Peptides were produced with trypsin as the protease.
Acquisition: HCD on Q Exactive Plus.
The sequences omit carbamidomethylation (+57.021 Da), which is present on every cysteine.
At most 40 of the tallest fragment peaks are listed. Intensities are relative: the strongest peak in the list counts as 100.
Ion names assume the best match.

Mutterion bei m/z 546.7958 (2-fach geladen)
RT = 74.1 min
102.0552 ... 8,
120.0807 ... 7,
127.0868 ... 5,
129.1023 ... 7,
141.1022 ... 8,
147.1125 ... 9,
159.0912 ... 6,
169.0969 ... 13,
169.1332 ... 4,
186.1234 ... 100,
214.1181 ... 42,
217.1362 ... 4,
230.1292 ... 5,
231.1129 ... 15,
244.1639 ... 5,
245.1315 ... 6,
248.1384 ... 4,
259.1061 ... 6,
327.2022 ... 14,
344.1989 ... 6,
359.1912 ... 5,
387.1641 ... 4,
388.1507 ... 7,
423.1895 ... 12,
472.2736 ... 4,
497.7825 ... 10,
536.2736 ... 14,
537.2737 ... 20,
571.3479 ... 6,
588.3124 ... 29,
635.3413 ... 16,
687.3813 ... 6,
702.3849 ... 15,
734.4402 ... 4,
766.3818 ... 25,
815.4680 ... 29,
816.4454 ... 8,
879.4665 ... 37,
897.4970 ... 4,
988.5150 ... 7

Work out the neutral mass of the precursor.
Subtract 1.00728 from the m/z and multiply the result by 2: 1091.577 Da.

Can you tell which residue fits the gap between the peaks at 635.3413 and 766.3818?
The observed gap, 131.0405, agrees with the residue mass of methionine (M), 131.0405.

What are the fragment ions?
186.12	a2
214.12	b2
879.47	y7
815.47	y7-CH4SO
766.38	y6
635.34	y5
702.38	y6-CH4SO
327.20	b3
536.27	y4
423.19	y3
147.11	y1
102.06	E immonium
129.10	y1-H2O
571.35	y5-CH4SO
245.13	int. LM
344.20	int. VLM
359.19	y3-CH4SO
472.27	y4-CH4SO
217.14	int. LM-CO

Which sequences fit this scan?
NVLMVLM[Oxidation]EK, 99%

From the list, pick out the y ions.
y1, y3, y4, y5, y6 and y7.

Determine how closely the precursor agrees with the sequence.
Theoretical m/z = 546.7932, thus error = +4.7 ppm.